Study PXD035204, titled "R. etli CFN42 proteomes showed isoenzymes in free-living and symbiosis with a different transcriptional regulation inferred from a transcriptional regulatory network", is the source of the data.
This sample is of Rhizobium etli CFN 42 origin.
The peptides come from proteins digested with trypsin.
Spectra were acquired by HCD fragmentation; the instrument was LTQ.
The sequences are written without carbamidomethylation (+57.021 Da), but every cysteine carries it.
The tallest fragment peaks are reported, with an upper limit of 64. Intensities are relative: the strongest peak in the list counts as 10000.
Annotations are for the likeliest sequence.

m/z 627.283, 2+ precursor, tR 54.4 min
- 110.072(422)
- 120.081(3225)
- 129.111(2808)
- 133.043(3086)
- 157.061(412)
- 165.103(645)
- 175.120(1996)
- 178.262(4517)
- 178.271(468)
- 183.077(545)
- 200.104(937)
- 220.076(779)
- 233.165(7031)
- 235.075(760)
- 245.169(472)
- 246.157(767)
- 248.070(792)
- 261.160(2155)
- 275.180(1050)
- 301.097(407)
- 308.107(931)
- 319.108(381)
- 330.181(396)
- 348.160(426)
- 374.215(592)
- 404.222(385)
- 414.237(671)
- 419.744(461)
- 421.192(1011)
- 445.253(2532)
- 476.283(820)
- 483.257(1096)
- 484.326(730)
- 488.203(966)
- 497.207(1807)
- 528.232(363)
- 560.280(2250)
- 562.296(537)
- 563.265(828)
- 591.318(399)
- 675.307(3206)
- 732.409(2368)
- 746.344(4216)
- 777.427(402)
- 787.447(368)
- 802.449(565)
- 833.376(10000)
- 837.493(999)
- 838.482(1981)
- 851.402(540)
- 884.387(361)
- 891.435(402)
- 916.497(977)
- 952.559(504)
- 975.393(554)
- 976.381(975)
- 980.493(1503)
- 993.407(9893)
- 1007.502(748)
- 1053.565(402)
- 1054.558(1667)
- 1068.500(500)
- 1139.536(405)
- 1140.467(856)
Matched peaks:
833.376 → y8
993.407 → y9
233.165 → a2
746.344 → y7
120.081 → immonium F
675.307 → y6
133.043 → immonium C(cam)
445.253 → y4
560.280 → y5
261.160 → b2
175.120 → y1
497.207 → y9++
421.192 → b3
976.381 → y9-NH3
488.203 → y9-H2O++
200.104 → internal AQ
308.107 → internal FC
1140.467 → y10
248.070 → internal CS
220.076 → internal CS-CO
246.157 → y2
374.215 → y3
975.393 → y9-H2O
301.097 → internal CSA-H2O
319.108 → internal CSA
Rank 1: LFCSADDAQAR (confident)
PTMs: only the fixed ones
Calculated monoisotopic mass: 1252.5506 Da
Share of listed intensity explained: 64%
Bonds covered: 10 of 10
Protein's organism: Rhizobium etli
Measured neutral mass: 1252.551 Da
Residues whose order the peaks leave open: none